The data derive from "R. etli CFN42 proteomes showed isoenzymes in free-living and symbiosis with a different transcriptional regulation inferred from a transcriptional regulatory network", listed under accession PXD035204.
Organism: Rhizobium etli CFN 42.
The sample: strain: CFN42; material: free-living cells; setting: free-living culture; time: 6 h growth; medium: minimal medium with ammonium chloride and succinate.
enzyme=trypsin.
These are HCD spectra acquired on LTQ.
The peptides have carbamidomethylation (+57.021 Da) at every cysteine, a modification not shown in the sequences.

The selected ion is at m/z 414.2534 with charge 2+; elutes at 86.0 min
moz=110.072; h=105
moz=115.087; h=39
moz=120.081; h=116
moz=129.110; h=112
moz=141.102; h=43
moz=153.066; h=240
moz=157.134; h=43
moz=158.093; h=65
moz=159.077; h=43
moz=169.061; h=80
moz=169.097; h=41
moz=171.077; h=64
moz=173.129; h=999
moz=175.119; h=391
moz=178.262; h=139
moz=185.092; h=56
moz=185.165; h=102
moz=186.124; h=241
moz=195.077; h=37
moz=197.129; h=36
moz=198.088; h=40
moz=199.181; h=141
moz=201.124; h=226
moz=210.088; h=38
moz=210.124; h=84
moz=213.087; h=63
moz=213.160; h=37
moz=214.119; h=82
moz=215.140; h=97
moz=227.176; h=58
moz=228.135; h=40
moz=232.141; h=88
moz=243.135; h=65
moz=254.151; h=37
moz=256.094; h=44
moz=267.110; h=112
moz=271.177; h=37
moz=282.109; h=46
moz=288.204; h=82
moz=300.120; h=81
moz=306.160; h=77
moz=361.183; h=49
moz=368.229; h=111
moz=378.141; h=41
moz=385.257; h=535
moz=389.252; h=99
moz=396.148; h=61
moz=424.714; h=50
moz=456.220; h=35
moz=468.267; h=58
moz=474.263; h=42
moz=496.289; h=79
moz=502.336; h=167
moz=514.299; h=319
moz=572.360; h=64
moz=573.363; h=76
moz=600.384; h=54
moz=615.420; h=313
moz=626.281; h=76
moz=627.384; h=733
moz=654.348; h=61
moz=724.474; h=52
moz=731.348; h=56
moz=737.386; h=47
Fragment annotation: y1 (175.119); y2 (288.204); y3 (385.257); y4 (514.299); y5 (627.384); b2 (201.124); y1-NH3 (158.093); y2-NH3 (271.177); y3-NH3 (368.229); y4-H2O (496.289); a2 (173.129); int(LI-CO) (199.181); int(IE-CO) (215.140); int(LI) (227.176); int(IE) (243.135)
Assignment: SLIEPLR
Conf.: confident, 98%
Modifications: none
Formula: C37H66N10O11
Error: +1.2 ppm
Share of listed intensity explained: 51%
Backbone bonds with an ion: 5 of 6
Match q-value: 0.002
Protein's organism: Rhizobium etli
Observed mass: 826.492 Da
Stretches of unproven order: S1-L2